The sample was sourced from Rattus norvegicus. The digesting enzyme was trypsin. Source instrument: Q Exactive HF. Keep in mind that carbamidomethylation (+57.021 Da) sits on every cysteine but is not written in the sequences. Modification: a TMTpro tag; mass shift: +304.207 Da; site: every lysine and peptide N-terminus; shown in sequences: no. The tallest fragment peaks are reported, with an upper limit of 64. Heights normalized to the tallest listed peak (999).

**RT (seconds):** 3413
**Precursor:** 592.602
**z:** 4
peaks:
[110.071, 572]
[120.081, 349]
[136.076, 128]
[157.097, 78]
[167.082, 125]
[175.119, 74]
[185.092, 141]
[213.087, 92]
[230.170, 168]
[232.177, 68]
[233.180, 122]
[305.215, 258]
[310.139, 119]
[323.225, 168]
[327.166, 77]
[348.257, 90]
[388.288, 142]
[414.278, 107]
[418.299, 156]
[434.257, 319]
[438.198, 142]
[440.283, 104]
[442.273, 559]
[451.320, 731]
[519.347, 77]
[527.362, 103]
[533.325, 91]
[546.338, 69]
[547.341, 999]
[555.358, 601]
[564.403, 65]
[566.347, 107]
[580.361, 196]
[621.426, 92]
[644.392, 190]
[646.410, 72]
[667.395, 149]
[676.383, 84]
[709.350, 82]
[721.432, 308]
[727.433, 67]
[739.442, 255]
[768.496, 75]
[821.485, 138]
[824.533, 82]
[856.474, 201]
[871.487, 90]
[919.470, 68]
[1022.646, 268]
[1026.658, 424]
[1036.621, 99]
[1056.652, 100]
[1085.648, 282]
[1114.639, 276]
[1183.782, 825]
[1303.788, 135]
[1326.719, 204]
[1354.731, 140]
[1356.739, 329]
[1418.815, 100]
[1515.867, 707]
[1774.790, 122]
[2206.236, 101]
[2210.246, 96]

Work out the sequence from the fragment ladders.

For the precursor at m/z 592.602 in charge state 4+, the neutral mass is 2366.379 Da.

Beginning at water plus a proton (19.018), read the y ions from the C-terminus:
y1 451.320: +432.302 = K(+304.21)
y2 566.347: +115.027 = D
y3 667.395: +101.048 = T
y5 871.487: +204.092 = a gap consistent with F + G
y6 1303.788: +432.301 = K(+304.21)
y7 1418.815: +115.027 = D
y8 1515.867: +97.052 = P
End of the y ladder to MH+: 851.52 = a gap consistent with D + K(+304.21), after taking off the terminal +304.21

b-ion ladder, read starting at the N-terminus, from a single proton (1.007):
b1 442.273: +441.266 = H with the terminal +304.21
b2 555.358: +113.085 = L/I
b4 739.442: +184.084 = a gap consistent with P + S

From b 739.442, y 1515.867 and the neutral mass: 113.08 = L/I

Combined: HL[184.084 Da]LPDK[204.092 Da]TDK. These steps give only the mass of each gap. Leu and Ile weigh the same, so both are written L.

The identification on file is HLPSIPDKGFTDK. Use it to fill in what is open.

184.084 = PS (calculated 184.085)
204.092 = GF (calculated 204.090)
Its calculated mass is 2366.378 Da, and the precursor gives 2366.379.

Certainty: 0.99
Assignments:
m/z 110.071: immonium H
m/z 120.081: immonium F
m/z 305.215: tag ion
m/z 414.278: a1
m/z 442.273: b1
m/z 451.320: y1
m/z 527.362: a2
m/z 555.358: b2
m/z 566.347: y2
m/z 667.395: y3
m/z 721.432: b4-H2O
m/z 739.442: b4
m/z 871.487: y5
m/z 1303.788: y6
m/z 1418.815: y7
m/z 1515.867: y8
Looks chimeric with: LEEQDEFEK (3+, m/z 592.32): b2 547.341, y2 580.361, b3 676.383, y3 727.433, y4 856.474, b5 919.470